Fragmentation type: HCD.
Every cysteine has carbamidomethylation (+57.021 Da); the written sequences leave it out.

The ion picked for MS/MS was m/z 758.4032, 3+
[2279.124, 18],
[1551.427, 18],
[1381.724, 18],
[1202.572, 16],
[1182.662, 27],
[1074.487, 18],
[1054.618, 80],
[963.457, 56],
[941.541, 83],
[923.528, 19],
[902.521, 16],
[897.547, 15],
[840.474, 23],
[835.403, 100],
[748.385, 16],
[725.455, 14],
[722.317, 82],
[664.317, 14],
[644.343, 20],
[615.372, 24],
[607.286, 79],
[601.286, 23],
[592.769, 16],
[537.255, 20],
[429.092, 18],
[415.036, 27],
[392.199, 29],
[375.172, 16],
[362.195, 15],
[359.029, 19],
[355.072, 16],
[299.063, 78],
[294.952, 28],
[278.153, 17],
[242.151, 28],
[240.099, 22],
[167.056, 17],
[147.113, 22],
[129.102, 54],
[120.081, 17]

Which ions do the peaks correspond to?
147.113  y1
278.153  y2
392.199  y3
607.286  y5
722.317  y6
835.403  y7
963.457  y8
725.455  b6
840.474  b7
941.541  b8
1054.618  b9
1182.662  b10
129.102  y1-H2O
375.172  y3-NH3
1074.487  y9-NH3
537.255  y9-H2O++
601.286  y10-H2O++
923.528  b8-H2O
242.151  int(LQ)

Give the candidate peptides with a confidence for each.
KLLQELDTLQQQLDSQNMK
Assignment confidence: 99%